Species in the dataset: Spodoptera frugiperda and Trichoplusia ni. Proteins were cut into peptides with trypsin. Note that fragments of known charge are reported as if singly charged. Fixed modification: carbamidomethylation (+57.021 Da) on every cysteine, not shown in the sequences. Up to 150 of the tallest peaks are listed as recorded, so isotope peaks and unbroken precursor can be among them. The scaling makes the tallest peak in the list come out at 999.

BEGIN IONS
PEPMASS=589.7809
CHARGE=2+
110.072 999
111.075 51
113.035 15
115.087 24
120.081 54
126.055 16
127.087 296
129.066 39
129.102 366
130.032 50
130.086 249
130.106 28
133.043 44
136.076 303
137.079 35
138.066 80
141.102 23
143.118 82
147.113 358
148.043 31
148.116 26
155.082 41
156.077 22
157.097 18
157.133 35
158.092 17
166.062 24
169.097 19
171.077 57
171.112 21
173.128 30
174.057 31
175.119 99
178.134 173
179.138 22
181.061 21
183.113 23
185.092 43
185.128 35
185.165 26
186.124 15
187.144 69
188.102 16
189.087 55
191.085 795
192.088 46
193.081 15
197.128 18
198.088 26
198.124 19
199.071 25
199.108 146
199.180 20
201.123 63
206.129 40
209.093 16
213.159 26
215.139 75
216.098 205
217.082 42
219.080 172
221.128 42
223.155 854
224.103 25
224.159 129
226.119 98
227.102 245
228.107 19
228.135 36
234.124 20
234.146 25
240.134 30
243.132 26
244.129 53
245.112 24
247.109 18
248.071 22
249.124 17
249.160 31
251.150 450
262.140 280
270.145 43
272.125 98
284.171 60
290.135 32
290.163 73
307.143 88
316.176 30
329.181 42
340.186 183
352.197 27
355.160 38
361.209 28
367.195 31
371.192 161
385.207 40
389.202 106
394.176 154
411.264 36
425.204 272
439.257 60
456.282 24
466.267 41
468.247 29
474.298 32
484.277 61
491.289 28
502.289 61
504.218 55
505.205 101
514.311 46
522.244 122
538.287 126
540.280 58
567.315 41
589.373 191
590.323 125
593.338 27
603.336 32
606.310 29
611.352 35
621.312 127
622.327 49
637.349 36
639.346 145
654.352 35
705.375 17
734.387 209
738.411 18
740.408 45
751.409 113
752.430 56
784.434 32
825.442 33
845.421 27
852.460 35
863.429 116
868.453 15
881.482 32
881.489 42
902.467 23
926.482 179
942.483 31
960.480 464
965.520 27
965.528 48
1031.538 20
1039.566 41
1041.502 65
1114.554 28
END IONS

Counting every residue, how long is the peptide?
It has 10 residues.

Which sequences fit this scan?
M[+15.9949]APELVQSCK (confidence 0.99)

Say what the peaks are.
{"129.102": "y_1-18", "130.086": "y_1-17", "130.106": "y_1-18 M+1", "133.043": "imm. C(cam)", "147.113": "y_1", "148.116": "y_1 M+1", "155.082": "b_2-64", "191.085": "a_2", "192.088": "a_2 M+1", "219.080": "b_2", "307.143": "y_2", "340.186": "internal PEL", "394.176": "y_3", "439.257": "internal PELV", "504.218": "y_4-18", "505.205": "y_4-17", "567.315": "internal PELVQ", "734.387": "y_6", "845.421": "y_7-18", "863.429": "y_7", "960.480": "y_8"}

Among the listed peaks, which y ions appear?
y1, y2, y3, y6, y7 and y8.